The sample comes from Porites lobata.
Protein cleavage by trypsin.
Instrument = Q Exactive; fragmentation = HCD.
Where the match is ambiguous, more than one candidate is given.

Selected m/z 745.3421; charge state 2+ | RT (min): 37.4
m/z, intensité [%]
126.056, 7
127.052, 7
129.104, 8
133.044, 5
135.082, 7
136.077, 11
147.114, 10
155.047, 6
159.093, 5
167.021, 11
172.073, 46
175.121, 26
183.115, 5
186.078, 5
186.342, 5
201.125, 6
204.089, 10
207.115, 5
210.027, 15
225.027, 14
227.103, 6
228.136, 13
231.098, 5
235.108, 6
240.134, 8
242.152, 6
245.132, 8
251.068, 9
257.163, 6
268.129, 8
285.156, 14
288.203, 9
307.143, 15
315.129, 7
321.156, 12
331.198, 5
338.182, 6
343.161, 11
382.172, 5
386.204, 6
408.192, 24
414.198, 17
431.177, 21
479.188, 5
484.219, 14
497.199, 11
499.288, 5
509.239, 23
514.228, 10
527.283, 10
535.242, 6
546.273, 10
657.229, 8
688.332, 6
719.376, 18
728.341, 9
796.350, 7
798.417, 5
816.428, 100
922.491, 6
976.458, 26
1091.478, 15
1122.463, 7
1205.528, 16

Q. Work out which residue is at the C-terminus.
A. That is lysine (K).

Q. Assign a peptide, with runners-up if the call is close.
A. GNLNDC[Carbamidomethyl]PPLTTC[Carbamidomethyl]K
Certainty: almost certain, 99%

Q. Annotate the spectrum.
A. 147.114 -> y1, 307.143 -> y2, 408.192 -> y3, 509.239 -> y4, 719.376 -> y6, 816.428 -> y7, 976.458 -> y8, 1091.478 -> y9, 1205.528 -> y10, 172.073 -> b2, 285.156 -> b3, 514.228 -> b5, 129.104 -> y1-H2O, 798.417 -> y7-H2O, 155.047 -> b2-NH3, 268.129 -> b3-NH3, 382.172 -> b4-NH3, 497.199 -> b5-NH3, 657.229 -> b6-NH3, 257.163 -> a3, 228.136 -> internal NL, 343.161 -> internal LND, 133.044 -> imm(C(cam))

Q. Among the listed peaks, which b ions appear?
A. b2, b3 and b5.